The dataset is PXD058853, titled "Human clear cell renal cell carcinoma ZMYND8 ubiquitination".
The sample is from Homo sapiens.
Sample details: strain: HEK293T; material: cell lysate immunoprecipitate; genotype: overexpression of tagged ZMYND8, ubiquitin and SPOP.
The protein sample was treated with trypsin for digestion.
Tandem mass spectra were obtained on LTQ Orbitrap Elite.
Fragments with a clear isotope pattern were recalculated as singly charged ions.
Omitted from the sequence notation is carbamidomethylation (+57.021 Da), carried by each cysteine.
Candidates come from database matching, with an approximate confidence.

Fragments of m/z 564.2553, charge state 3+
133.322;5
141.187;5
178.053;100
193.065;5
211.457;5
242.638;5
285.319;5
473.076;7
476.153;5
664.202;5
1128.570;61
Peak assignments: no assignments
Possible sequences: none found